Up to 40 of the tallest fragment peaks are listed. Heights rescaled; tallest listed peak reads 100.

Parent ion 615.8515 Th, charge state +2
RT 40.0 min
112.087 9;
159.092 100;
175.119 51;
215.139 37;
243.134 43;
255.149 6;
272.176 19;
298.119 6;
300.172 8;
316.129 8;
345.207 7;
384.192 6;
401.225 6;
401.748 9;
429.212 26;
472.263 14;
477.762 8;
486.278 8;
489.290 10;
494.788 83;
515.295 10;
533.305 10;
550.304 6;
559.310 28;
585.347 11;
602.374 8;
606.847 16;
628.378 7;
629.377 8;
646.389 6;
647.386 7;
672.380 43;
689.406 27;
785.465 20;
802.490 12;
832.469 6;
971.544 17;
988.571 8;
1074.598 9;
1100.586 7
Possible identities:
  IEWLSLASRR: almost certain, 99%
Formula: C55H91N17O15
Mass error: +0.3 ppm
Share of listed intensity explained: 88%
Backbone bonds with an ion: 7 of 9
Measured neutral mass: 1229.688 Da
Residues the ladder does not order: A7-R9
Peaks accounted for: 159.092: imm W, 494.788: y8²⁺, 175.119: y1, 243.134: b2, 672.380: y6-NH3, 215.139: a2, 559.310: y9²⁺, 689.406: y6, 429.212: b3, 785.465: y7-NH3, 272.176: int WL-CO, 971.544: y8-NH3, 606.847: prec-H2O²⁺, 472.263: y4-NH3, 802.490: y7, 585.347: y5-NH3, 489.290: y4, 401.748: y7²⁺, 112.087: imm R-NH3, 316.129: int EW, 300.172: int WL, 602.374: y5, 486.278: y8-NH3²⁺, 988.571: y8, 1100.586: y9-NH3, 345.207: y6²⁺, 550.304: y9-H2O²⁺, 298.119: int EW-H2O

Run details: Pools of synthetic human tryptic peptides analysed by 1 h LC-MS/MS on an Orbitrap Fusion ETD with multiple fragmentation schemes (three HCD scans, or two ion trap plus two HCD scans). Sample details: run type: standard. Fragmentation method: HCD. The sample consists of synthetic peptides.